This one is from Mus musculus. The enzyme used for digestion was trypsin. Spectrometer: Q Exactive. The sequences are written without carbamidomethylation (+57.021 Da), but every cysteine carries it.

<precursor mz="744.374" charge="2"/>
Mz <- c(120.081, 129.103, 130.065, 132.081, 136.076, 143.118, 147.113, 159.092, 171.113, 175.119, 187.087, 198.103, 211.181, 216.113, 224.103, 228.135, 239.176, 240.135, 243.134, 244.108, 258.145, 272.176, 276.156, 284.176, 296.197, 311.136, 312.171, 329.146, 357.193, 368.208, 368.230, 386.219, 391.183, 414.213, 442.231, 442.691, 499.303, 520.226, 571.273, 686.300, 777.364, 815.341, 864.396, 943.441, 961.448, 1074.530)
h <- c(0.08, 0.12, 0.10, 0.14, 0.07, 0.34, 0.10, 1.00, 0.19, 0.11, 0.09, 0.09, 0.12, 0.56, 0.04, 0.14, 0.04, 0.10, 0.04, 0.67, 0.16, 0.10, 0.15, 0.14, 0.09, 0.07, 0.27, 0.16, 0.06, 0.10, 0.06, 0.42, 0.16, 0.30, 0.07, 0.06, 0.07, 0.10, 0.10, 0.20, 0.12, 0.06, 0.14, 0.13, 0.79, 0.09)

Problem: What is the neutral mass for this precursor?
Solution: Computed: 1486.733 Da. Method: (m/z − 1.00728) × 2.

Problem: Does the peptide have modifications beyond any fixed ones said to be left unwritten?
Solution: No modifications to list.

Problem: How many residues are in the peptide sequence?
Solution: Length: 14 residues.

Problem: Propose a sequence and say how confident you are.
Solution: {"GIGWIPSGSLEDEK": 0.99}

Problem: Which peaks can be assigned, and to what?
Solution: {"Imm-W": 159.092, "y9": 961.448, "internal-GW": 244.108, "internal-GW-28": 216.113, "a4": 386.219, "a2": 143.118, "b4": 414.213, "b2": 171.113, "y3": 391.183, "internal-PSGS": 329.146, "y2-18": 258.145, "y2": 276.156, "y8": 864.396, "b3": 228.135, "y9-18": 943.441, "y1-18": 129.103, "y7": 777.364, "y4": 520.226, "y1": 147.113, "internal-PSGSLE": 571.273, "y10": 1074.530, "internal-PSGSL": 442.231, "internal-IGW": 357.193, "internal-LE": 243.134}